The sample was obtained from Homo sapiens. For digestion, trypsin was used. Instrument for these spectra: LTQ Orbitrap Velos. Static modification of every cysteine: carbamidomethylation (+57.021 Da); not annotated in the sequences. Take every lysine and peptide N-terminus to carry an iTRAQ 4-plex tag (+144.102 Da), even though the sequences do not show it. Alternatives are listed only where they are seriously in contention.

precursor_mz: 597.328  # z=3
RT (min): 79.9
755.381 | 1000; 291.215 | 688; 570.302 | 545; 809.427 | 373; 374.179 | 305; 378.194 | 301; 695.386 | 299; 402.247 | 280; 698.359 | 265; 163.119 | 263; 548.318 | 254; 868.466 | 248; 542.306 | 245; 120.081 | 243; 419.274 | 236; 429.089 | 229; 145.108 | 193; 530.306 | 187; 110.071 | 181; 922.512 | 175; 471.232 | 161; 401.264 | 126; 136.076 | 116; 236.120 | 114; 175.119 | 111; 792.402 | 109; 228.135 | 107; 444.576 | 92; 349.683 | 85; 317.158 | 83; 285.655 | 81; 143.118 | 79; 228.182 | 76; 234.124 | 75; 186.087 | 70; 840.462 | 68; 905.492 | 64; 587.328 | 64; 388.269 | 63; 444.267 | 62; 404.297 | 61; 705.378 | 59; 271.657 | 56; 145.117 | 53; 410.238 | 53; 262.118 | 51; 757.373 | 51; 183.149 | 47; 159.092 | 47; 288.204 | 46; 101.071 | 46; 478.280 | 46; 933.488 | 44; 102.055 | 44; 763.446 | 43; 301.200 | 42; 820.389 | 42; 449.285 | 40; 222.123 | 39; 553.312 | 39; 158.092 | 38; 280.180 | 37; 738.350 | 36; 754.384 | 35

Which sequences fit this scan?
#1 GDGPVQGIINFEQK 99%

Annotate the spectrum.
291.215 y1, 419.274 y2, 548.318 y3, 695.386 y4, 809.427 y5, 922.512 y6, 317.158 b2, 374.179 b3, 471.232 b4, 570.302 b5, 698.359 b6, 755.381 b7, 868.466 b8, 401.264 y2-18, 402.247 y2-17, 530.306 y3-18, 792.402 y5-17, 905.492 y6-17, 738.350 b7-17, 542.306 a5, 158.092 internal-QG-28, 186.087 internal-QG, 228.135 internal-VQ, 234.124 internal-NF-28, 262.118 internal-NF, 101.071 Q immonium, 102.055 E immonium, 120.081 F immonium, 145.108 intact tag

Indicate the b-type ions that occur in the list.
b2, b3, b4, b5, b6, b7 and b8.

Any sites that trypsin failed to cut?
None present.

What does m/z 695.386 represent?
It is y4 at m/z 695.386: the last 4 residues (FEQK), charge 1+.

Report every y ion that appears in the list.
y1, y2, y3, y4, y5 and y6.